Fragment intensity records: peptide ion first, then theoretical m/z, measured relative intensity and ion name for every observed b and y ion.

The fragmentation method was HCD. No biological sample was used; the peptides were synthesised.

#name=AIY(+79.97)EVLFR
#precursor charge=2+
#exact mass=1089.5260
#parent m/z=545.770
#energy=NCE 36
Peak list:
175.119|22% [y1],
185.128|15% [b2],
322.187|18% [y2],
428.158|12% [b3],
435.271|24% [y3],
510.252|7% [y7^2],
534.340|23% [y4],
557.201|6% [b4],
663.382|30% [y5],
906.412|100% [y6],
1019.496|3% [y7]
$$$$

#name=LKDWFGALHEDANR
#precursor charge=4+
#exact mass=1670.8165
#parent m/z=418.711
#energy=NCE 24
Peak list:
175.119|2% [y1],
242.186|3% [b2],
272.150|1% [b4^2],
345.684|2% [b5^2],
357.213|2% [b3],
360.199|6% [y3],
371.167|25% [y6^2],
377.184|2% [y10^3],
427.709|16% [y7^2],
463.228|10% [y8^2],
475.226|6% [y4],
491.739|100% [y9^2],
520.251|16% [y13^3],
543.293|4% [b4],
565.273|8% [y10^2],
604.269|13% [y5],
658.313|1% [y11^2],
715.826|2% [y12^2],
741.327|7% [y6]
$$$$

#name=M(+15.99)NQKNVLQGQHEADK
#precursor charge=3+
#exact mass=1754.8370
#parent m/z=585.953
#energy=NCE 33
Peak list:
147.113|31% [y1],
262.086|17% [b2],
262.140|14% [y2],
300.143|11% [y5^2],
316.645|11% [b5^2],
333.177|18% [y3],
364.172|3% [y6^2],
366.179|25% [b6^2],
390.144|17% [b3],
392.683|20% [y7^2],
422.721|9% [b7^2],
456.712|12% [y8^2],
462.219|18% [y4],
486.750|5% [b8^2],
513.254|26% [y9^2],
515.261|3% [b9^2],
518.239|17% [b4],
562.788|6% [y10^2],
599.278|37% [y5],
619.810|14% [y11^2],
632.282|45% [b5],
647.820|6% [b11^2],
683.857|23% [y12^2],
712.341|11% [b12^2],
727.337|9% [y6],
731.350|83% [b6],
747.887|14% [y13^2],
784.358|100% [y7],
804.908|11% [y14^2],
805.373|28% [b14^2],
844.435|23% [b7],
912.417|49% [y8],
972.493|3% [b8],
1025.501|22% [y9],
1124.569|3% [y10],
1157.573|2% [b10],
1238.612|3% [y11]
$$$$

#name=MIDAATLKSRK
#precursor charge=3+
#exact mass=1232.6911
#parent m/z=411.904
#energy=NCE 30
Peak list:
147.113|19% [y1],
245.132|5% [b2],
259.674|2% [y4^2],
303.214|2% [y2],
316.216|3% [y5^2],
366.740|12% [y6^2],
390.246|18% [y3],
402.259|18% [y7^2],
422.733|2% [b8^2],
437.777|29% [y8^2],
495.291|100% [y9^2],
518.341|24% [y4],
551.833|39% [y10^2],
631.425|17% [y5],
732.473|20% [y6],
803.510|8% [y7],
874.547|4% [y8],
989.574|5% [y9]
$$$$

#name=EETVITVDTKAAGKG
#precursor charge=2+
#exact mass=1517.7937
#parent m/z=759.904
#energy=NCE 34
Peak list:
204.134|6% [y2],
259.092|55% [b2],
261.156|13% [y3],
332.193|12% [y4],
360.140|56% [b3],
403.230|17% [y5],
459.209|22% [b4],
474.261|5% [y10^2],
530.803|6% [y11^2],
531.325|13% [y6],
572.293|4% [b5],
632.373|36% [y7],
747.400|37% [y8],
846.468|34% [y9],
947.516|100% [y10],
1060.600|67% [y11],
1159.668|12% [y12],
1260.716|10% [y13]
$$$$

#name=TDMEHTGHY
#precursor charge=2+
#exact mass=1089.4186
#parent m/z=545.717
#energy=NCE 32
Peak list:
182.081|23% [y1],
217.082|100% [b2],
307.638|24% [y5^2],
319.140|37% [y2],
348.122|15% [b3],
372.159|11% [y6^2],
376.162|34% [y3],
437.679|47% [y7^2],
455.180|29% [b8^2],
477.209|56% [y4],
495.193|44% [y8^2],
614.268|74% [y5],
715.272|8% [b6],
743.311|44% [y6],
772.293|15% [b7],
874.351|52% [y7],
909.352|12% [b8],
989.378|20% [y8]
$$$$